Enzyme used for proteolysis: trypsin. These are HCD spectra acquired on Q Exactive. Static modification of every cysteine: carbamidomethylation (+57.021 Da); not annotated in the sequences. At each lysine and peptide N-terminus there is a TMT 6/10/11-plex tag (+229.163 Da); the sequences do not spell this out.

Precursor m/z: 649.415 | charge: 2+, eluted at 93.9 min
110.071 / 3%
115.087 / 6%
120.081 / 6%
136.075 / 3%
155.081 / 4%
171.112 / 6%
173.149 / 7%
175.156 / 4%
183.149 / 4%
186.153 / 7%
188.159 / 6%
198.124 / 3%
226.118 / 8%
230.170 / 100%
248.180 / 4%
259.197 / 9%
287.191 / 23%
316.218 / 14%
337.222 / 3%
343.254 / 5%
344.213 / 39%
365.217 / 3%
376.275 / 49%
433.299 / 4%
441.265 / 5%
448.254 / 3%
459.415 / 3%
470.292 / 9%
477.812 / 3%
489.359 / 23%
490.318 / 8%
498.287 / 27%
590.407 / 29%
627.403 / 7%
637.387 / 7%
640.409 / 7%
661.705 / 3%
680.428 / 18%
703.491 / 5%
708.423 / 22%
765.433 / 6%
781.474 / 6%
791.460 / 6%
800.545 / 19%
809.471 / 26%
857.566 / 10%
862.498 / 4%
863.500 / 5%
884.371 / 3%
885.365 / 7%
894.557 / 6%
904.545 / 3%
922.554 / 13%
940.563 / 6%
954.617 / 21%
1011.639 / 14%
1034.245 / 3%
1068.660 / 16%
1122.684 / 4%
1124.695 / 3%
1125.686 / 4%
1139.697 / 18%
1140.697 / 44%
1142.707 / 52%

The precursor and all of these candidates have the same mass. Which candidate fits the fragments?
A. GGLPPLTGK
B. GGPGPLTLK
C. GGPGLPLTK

Choice B (GGPGPLTLK). Per candidate, the matched b and y ions number 8 for A, 16 for B and 13 for C.

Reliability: 99%
Peak assignments:
  230.170 cleaved tag
  376.275 y1
  344.213 b2
  590.407 y3
  498.287 b4
  809.471 b7
  287.191 b1
  489.359 y2
  708.423 b6
  954.617 y7
  800.545 y5
  680.428 a6
  1011.639 y8
  316.218 a2
  922.554 b8
  857.566 y6
  259.197 a1
  470.292 a4
  640.409 p-H2O++
  894.557 a8
  781.474 a7
  791.460 b7-H2O
  703.491 y4
  441.265 b3
  155.081 int. GP
  365.217 int. PGPL
  477.812 y7++
  904.545 b8-H2O